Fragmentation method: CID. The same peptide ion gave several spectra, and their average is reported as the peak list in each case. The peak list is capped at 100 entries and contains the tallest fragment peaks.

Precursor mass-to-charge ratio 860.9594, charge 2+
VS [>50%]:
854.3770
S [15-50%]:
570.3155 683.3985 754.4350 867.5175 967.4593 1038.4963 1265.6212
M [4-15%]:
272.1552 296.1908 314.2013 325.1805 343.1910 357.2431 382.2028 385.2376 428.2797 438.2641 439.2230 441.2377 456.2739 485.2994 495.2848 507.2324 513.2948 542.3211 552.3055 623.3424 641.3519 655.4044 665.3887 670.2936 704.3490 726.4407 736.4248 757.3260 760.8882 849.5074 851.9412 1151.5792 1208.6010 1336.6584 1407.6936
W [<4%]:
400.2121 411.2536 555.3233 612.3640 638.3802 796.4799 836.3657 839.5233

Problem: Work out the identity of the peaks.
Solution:
272.1552  internal SLA
296.1908  b3-H2O
314.2013  b3
343.1910  internal SLAA
357.2431  a4
385.2376  b4
428.2797  a5
438.2641  b5-H2O
456.2739  b5
485.2994  a6
495.2848  b6-H2O
507.2324  y5
513.2948  b6
542.3211  a7
552.3055  b7-H2O
570.3155  b7
655.4044  a8
665.3887  b8-H2O
670.2936  y6
683.3985  b8
704.3490  y15++
726.4407  a9
736.4248  b9-H2O
754.4350  b9
757.3260  y7
760.8882  y16++
836.3657  y8-H2O
839.5233  a10
849.5074  b10-H2O
851.9412  parent-H2O++
854.3770  y8
867.5175  b10
967.4593  y9
1038.4963  y10
1151.5792  y11
1208.6010  y12
1265.6212  y13
1336.6584  y14
1407.6936  y15

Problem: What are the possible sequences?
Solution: LSLAAGGLALPSYSDSAK (confidence 99%)

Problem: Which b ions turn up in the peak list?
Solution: b3, b4, b5, b6, b7, b8, b9 and b10.

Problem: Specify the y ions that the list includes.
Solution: y5, y6, y7, y8, y9, y10, y11, y12, y13, y14, y15 and y16.

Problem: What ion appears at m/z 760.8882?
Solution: The identity of the m/z 760.8882 peak is y16++: the last 16 residues (LAAGGLALPSYSDSAK), charge 2+.